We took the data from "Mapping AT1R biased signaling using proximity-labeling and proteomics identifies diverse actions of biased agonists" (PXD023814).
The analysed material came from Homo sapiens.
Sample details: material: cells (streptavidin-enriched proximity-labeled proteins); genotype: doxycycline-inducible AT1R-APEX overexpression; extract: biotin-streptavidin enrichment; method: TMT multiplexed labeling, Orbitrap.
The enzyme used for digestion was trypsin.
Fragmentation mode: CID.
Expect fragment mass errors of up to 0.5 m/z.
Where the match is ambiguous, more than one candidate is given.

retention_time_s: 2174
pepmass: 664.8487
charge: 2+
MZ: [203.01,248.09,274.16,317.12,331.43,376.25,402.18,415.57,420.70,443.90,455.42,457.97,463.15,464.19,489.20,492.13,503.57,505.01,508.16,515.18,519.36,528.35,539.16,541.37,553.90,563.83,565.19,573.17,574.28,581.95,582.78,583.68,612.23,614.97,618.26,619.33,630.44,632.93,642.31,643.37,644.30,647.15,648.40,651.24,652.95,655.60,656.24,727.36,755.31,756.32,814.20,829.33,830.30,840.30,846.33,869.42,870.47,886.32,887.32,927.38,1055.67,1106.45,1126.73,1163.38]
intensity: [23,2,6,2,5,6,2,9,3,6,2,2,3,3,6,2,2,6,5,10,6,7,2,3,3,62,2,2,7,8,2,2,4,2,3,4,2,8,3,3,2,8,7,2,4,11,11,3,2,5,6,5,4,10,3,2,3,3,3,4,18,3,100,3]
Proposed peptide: [+229.1629]-GDIPDLSQAPS (confidence 99%)
Chemical formula: C54[13C]4H94N13[15N]O21; Cleavages seen: 6 of 10; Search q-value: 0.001; Observed mass: 1327.683 Da; Termini: one end was not made by the enzyme; Stretches of unproven order: G1-I3, S7-Q8, P10-S11
Identified fragments: {"203.01": "y2+ +PS", "274.16": "y3+ +A", "489.20": "y5+ +SQ", "814.20": "y8+ +PDL", "515.18": "b3+ +[+229.1629]-GDI", "612.23": "b4+ +P", "727.36": "b5+ +D", "840.30": "b6+ +L", "1055.67": "b8+ +SQ", "1126.73": "b9+ +A", "655.60": "precursor-H2O++"}